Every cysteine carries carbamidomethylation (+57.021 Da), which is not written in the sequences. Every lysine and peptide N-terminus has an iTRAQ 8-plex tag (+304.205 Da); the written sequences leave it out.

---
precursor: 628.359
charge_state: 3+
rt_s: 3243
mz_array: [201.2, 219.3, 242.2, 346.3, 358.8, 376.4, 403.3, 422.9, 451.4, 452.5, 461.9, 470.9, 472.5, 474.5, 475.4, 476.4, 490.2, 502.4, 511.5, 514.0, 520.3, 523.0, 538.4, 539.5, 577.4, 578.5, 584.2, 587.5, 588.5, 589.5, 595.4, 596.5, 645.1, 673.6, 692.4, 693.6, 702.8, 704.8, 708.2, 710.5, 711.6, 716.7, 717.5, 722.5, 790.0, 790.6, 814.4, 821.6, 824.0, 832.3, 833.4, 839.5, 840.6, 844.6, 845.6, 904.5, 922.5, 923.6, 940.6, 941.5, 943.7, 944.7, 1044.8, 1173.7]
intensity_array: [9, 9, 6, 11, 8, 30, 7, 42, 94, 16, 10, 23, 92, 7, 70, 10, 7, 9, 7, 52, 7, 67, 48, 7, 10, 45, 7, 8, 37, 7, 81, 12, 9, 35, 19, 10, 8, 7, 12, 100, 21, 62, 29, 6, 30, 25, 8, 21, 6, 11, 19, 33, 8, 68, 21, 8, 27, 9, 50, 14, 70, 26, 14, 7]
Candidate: AVLQQVTEDGSK - 99%
Monoisotopic mass: 1882.0621 Da; Share of listed intensity explained: 82%; Backbone bonds with an ion: 11 of 11; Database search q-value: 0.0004; Measured neutral mass: 1882.055 Da
Ions assigned: {"y1": 451.4, "y2": 538.4, "y3": 595.4, "y4": 710.5, "y5": 839.5, "y6": 940.6, "y6(2+)": 470.9, "y7(2+)": 520.3, "y8(2+)": 584.2, "y10(2+)": 704.8, "b1": 376.4, "b2": 475.4, "b3": 588.5, "b4(2+)": 358.8, "b5": 844.6, "b6": 943.7, "b6(2+)": 472.5, "b7": 1044.8, "b7(2+)": 523.0, "b8": 1173.7, "b8(2+)": 587.5, "b9(2+)": 645.1, "b10(2+)": 673.6, "y3-18": 577.4, "y4-18": 692.4, "y6-18": 922.5, "y6-18(2+)": 461.9, "y7-18(2+)": 511.5, "b7-18(2+)": 514.0, "b8-18(2+)": 578.5, "b11-18(2+)": 708.2, "b4 or b11(2+)": 716.7, "y1+i": 452.5, "b2+i": 476.4, "y2+i": 539.5, "b3+i": 589.5, "y3+i": 596.5, "y4+i": 711.6, "y5+i": 840.6, "b5+i": 845.6, "y6-18+i": 923.6, "y6+i": 941.5, "b6+i": 944.7}

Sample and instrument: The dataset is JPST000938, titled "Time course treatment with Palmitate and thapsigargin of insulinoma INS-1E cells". Organism of origin: Rattus rattus. Sample details: material: INS-1E insulinoma cells; strain: INS-1E. The enzyme used for digestion was trypsin. The spectra come from LTQ Orbitrap Velos, and fragmentation was by CID. The fragment scans are low resolution (about ±0.5 m/z).